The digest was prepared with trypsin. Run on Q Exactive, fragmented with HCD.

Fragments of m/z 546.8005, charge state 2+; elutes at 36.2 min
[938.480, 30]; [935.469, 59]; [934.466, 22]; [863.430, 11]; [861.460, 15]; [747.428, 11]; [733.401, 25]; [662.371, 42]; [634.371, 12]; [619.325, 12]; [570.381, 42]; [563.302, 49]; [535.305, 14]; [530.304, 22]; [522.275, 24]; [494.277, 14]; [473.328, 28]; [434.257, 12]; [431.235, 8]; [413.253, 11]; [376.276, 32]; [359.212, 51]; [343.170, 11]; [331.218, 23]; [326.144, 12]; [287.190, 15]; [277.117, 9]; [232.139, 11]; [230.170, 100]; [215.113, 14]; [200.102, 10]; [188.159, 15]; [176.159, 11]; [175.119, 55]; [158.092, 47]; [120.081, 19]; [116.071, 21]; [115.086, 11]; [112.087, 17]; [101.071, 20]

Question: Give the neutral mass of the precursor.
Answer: In daltons, 1091.586, from (m/z − 1.00728) × 2.

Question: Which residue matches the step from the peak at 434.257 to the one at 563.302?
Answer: The observed gap, 129.045, agrees with the residue mass of glutamate (E), 129.043.

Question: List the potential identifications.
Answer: [TMT6plex]-GFEVAQGR
Reliability: 90%

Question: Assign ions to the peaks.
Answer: 175.119: y1, 232.139: y2, 431.235: y4, 530.304: y5, 287.190: b1, 434.257: b2, 563.302: b3, 662.371: b4, 733.401: b5, 861.460: b6, 158.092: y1-NH3, 215.113: y2-NH3, 343.170: y3-NH3, 535.305: a3, 634.371: a4, 101.071: immonium Q, 112.087: immonium R-NH3, 120.081: immonium F, 230.170: cleaved tag

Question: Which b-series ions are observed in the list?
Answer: b1, b2, b3, b4, b5 and b6.

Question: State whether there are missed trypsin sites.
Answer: Missed cleavages: none.

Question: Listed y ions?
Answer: y1, y2, y4 and y5.

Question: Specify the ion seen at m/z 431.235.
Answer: The m/z 431.235 peak is y4, meaning the last 4 residues (AQGR), charge 1+.